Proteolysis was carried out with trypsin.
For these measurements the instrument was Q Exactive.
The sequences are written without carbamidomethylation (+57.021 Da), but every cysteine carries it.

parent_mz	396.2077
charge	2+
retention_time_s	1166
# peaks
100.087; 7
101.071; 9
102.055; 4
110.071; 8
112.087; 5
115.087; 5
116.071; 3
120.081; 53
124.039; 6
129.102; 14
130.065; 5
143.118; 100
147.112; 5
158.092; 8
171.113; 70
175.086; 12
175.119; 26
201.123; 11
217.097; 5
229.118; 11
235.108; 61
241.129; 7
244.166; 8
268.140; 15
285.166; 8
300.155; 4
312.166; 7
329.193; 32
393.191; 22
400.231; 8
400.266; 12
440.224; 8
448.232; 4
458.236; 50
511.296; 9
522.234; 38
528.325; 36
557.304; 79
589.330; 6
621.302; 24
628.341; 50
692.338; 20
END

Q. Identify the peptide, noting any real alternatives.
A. VAVEAM(ox)R (confident, 99%)

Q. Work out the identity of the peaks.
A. 175.119 y1, 393.191 y3, 522.234 y4, 621.302 y5, 692.338 y6, 171.113 b2, 158.092 y1-17, 329.193 y3-64, 458.236 y4-64, 557.304 y5-64, 628.341 y6-64, 143.118 a2, 300.155 int AVE, 102.055 imm(E), 112.087 imm(R-17)

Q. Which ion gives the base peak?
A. m/z 143.118, ion a2, the first 2 residues (VA), charge 1+, minus CO.

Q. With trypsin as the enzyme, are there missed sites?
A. None.